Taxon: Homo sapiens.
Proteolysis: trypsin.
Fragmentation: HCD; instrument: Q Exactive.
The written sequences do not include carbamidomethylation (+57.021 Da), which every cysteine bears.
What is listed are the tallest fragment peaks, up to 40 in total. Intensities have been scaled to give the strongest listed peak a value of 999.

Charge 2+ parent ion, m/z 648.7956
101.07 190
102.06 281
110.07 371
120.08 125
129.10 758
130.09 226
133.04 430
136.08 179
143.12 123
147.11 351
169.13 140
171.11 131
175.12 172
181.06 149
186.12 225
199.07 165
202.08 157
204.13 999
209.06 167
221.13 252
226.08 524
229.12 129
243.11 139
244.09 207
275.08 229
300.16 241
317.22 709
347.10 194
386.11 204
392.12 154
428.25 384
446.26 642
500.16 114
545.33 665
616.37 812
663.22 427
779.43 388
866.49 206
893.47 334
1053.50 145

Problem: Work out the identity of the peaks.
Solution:
y2 204.13
y6 616.37
y1-H2O 129.10
y3 317.22
y5 545.33
y4 446.26
b2-H2O 226.08
Imm-C(cam) 133.04
b5-H2O 663.22
y7 779.43
y4-H2O 428.25
y1 147.11
y8 893.47
a1 102.06
internal AVE 300.16
internal NC 275.08
y1-NH3 130.09
y2-H2O 186.12
b2 244.09
b3-H2O 386.11
Imm-Y 136.08
y9 1053.50
internal AV 171.11
internal VE 229.12
internal AV-CO 143.12
b4-H2O 500.16

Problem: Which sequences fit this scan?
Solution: ENCNYAVELGK (confidence 0.99)

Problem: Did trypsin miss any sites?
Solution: There are none.

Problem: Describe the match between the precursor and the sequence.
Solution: The calculated value is m/z 648.7981, and the resulting error is -3.8 ppm.